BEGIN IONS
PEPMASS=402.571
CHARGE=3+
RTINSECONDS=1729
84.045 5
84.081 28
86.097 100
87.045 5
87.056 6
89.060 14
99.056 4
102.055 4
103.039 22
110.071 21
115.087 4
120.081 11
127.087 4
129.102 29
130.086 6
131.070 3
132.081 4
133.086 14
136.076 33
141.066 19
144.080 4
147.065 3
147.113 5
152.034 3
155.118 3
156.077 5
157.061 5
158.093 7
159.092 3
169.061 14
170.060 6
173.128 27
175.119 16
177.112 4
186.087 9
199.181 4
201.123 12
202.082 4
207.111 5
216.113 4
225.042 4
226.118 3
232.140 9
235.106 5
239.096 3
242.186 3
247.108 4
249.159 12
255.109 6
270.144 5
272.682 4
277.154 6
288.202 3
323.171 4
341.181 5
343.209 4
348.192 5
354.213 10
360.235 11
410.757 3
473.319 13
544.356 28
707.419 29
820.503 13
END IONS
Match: ANSIIYALKGR - 50% or ANSILYALKGR - 50%
These differ only by I and L, which have the same mass.
What each peak is (first sequence):
175.119: y1
232.140: y2
360.235: y3
473.319: y4
544.356: y5
272.682: y5^2+
707.419: y6
354.213: y6^2+
820.503: y7
410.757: y7^2+
186.087: b2
343.209: y3-17
169.061: b2-17
255.109: b3-18
158.093: a2
173.128: internal SI-28
201.123: internal SI
202.082: internal NS
207.111: internal YA-28
235.106: internal YA
242.186: internal LK
249.159: internal IY-28
277.154: internal IY
348.192: internal IYA
84.081: K-17 immonium
86.097: L/I immonium
87.056: N immonium
136.076: Y immonium

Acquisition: Proteins were cut into peptides with trypsin. Ions fragmented via HCD.